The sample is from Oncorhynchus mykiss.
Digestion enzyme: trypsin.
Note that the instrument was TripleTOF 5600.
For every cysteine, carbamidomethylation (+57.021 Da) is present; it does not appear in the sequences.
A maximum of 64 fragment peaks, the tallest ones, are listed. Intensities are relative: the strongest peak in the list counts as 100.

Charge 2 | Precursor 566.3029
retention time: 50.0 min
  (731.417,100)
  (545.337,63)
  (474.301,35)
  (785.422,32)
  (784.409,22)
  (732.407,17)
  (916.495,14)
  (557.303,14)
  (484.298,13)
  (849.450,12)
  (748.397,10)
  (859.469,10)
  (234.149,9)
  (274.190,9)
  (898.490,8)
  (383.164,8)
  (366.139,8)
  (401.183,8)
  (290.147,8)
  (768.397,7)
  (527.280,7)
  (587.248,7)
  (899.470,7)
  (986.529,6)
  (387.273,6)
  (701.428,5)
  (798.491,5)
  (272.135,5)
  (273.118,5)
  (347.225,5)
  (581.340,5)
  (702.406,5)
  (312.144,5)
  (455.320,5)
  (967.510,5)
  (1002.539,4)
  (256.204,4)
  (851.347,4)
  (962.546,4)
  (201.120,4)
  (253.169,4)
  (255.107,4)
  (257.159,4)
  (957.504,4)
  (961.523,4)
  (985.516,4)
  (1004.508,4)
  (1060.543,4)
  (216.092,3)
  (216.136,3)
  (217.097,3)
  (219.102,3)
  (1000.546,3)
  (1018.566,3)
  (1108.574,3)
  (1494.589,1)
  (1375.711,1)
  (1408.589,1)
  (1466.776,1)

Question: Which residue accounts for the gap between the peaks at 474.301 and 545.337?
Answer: Peak-to-peak difference 71.036; matches alanine (A), residue mass 71.037.

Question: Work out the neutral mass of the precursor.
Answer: 1130.591 Da, the result of (m/z minus 1.00728) times 2.

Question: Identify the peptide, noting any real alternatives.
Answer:
- AGSGQWASLVR 90%

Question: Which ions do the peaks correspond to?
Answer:
y(2): 274.190
y(3): 387.273
y(4): 474.301
y(5): 545.337
y(6): 731.417
y(7): 859.469
y(8): 916.495
y(10): 1060.543
b(4): 273.118
b(5): 401.183
b(6): 587.248
y(2)-17: 257.159
y(8)-18: 898.490
y(8)-17: 899.470
y(9)-18: 985.516
b(4)-18: 255.107
b(5)-18: 383.164
precursor-18(2+): 557.303

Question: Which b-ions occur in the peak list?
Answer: b4, b5 and b6.

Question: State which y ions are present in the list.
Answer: y2, y3, y4, y5, y6, y7, y8 and y10.

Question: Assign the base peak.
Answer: The identity of the m/z 731.417 peak is y(6): the last 6 residues (WASLVR), charge 1+.

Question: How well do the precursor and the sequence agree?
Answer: From the calculated m/z, 566.2989, an error of +7.1 ppm follows.